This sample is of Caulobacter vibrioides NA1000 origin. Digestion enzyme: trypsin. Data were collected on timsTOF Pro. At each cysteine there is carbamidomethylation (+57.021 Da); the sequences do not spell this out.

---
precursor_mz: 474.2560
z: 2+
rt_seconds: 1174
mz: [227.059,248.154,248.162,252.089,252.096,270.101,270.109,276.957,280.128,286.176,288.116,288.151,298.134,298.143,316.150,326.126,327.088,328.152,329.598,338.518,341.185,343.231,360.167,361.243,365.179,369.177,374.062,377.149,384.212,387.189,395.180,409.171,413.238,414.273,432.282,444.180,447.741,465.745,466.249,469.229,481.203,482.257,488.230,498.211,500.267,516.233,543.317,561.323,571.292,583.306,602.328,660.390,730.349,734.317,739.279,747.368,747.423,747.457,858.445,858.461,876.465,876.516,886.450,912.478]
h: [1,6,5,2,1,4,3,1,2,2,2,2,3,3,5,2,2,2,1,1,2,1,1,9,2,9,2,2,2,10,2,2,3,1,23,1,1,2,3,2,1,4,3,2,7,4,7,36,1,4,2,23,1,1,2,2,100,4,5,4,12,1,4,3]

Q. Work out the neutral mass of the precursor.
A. Result 946.497 Da; calc: (m/z − 1.00728) × 2.

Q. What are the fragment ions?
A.
y7	747.423
y5	561.323
y6	660.390
y4	432.282
y8	876.465
b4	387.189
b4-H2O	369.177
y3	361.243
y5-H2O	543.317
internal-ESV	316.150
y2	248.162
y8-H2O	858.461
b5	516.233
internal-VEAL	413.238
b3-H2O	270.109
internal-ALT	286.176
b5-H2O	498.211
parent-NH3^2	465.745
b3	288.116
y4-H2O	414.273
y3-H2O	343.231

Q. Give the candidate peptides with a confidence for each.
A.
* AESVEALTK, 99%

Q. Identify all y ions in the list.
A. y2, y3, y4, y5, y6, y7 and y8.